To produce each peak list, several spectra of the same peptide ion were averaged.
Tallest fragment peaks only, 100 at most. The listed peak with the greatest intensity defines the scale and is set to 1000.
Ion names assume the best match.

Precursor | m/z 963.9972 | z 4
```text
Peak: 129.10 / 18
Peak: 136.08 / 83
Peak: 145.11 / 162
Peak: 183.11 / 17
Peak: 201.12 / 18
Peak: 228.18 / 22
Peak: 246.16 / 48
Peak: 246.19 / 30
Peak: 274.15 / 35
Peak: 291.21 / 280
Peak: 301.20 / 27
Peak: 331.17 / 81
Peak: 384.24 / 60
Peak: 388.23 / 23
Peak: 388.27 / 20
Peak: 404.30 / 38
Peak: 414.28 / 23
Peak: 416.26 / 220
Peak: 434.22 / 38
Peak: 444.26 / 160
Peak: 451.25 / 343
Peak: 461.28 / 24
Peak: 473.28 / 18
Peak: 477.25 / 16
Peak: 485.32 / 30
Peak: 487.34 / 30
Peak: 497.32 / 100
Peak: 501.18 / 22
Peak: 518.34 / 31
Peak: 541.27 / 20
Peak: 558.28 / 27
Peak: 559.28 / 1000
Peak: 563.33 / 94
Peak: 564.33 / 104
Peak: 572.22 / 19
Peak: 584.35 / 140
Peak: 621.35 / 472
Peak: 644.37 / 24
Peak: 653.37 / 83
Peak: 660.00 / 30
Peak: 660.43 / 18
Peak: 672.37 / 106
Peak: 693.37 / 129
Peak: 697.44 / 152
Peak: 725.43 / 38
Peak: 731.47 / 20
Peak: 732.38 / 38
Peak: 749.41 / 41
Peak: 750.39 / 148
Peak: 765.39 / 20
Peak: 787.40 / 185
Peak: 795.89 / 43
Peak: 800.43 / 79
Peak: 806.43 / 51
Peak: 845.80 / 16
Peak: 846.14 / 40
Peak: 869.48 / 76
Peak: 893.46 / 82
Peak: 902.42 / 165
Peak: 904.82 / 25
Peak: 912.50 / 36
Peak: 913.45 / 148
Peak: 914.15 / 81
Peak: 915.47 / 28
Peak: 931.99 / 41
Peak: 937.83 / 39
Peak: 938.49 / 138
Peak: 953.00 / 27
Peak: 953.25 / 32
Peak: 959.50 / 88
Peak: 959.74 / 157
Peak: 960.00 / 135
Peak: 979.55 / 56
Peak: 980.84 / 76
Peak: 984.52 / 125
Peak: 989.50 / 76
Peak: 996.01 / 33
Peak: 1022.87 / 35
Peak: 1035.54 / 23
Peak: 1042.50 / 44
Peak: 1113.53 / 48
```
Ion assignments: 136.08 imm(Y), 145.11 whole tag, 246.16 a1, 274.15 b1, 291.21 y1, 331.17 b2, 388.23 int K(itraq4)D, 416.26 a3, 434.22 y2-NH3, 444.26 b3, 451.25 y2, 473.28 int EAK(itraq4), 487.34 int TLK(itraq4), 541.27 b4-H2O, 559.28 b4, 564.33 y3, 621.35 y4, 644.37 a5, 660.00 b14^3, 660.43 int K(itraq4)K(itraq4)D, 672.37 b5, 693.37 y9^2, 731.47 int AK(itraq4)K(itraq4)D, 732.38 y5-H2O, 750.39 y5, 787.40 b6, 795.89 b12^2, 800.43 y11^2, 845.80 y16^3, 846.14 y16^3+i, 869.48 y17^3, 902.42 b7, 912.50 y18^3, 913.45 y6, 914.15 b19^3, 931.99 b13^2, 937.83 b20^3, 938.49 y13^2, 959.50 prec-H2O^4, 959.74 prec-NH3^4, 960.00 prec-NH3^4+i, 980.84 b21^3, 984.52 y20^3, 989.50 b14^2, 996.01 y14^2, 1022.87 y21^3, 1042.50 y7, 1113.53 y8
Best hit: (itraq4)-EGLDIDDSEEAK(itraq4)K(itraq4)DFETLK(itraq4)AEYEGLC(cam)K(itraq4)
Estimated probability: 0.99
Theoretical neutral mass: 3851.9596 Da | Share of listed intensity explained: 79% | Order taken from the database: S8-E9, F15-E16, T17-L18

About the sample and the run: Species: Plasmodium falciparum. Ion dissociation was performed by HCD.